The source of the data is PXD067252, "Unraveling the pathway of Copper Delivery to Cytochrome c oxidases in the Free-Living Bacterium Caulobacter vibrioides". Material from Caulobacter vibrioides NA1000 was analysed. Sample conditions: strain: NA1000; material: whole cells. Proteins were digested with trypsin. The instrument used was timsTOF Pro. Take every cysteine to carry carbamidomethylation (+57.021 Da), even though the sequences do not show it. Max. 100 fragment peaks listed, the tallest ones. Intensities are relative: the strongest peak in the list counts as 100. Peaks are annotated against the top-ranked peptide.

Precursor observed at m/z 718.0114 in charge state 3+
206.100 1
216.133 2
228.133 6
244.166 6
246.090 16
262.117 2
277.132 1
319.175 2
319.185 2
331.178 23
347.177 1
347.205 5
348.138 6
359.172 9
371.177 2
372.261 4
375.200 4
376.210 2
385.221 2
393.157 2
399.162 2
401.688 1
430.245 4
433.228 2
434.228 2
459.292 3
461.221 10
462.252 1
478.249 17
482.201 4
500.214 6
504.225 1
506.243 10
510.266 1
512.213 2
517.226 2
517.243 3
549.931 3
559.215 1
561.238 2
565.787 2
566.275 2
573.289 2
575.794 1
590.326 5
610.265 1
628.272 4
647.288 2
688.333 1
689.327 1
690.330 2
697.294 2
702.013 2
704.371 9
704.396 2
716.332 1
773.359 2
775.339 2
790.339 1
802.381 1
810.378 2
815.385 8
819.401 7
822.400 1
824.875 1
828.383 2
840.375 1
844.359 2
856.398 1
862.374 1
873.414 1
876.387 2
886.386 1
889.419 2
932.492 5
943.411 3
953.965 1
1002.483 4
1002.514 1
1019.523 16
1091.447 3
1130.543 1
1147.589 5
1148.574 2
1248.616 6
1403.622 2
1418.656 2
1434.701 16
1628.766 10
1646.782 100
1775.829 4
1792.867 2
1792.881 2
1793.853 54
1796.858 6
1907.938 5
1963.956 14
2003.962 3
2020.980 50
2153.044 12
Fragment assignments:
mz,ion
216.133,internal SK
228.133,internal GGL
244.166,y2
246.090,b3
331.178,a4
347.177,internal MSK
359.172,b4
372.261,y3
375.200,internal GGLF
401.688,y7-NH3++
459.292,y4
461.221,internal NMSK
478.249,a5
500.214,internal PDWT
506.243,b5
510.266,y9++
590.326,y5
628.272,internal PDWTQ
704.371,y6
802.381,y7-NH3
815.385,y14-NH3++
819.401,y7
886.386,b8-H2O
932.492,y8
953.965,y16++
1002.483,y9-NH3
1019.523,y9
1130.543,y10-NH3
1147.589,y10
1248.616,y11
1434.701,y12
1628.766,y14-H2O
1646.782,y14
1775.829,y15-H2O
1793.853,y15
1963.956,y17
2003.962,y18-NH3
2020.980,y18
Proposed peptide: MGGLFPDWTQSIDNMSKPK, probability 99%
Modifications: none; Molecular formula: C95H146N24O29S2; Calculated monoisotopic mass: 2151.0129 Da; Cleavages seen: 16 of 18; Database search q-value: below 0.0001; Measured neutral mass: 2151.012 Da; Residues the ladder does not order: P6-D7, P18-K19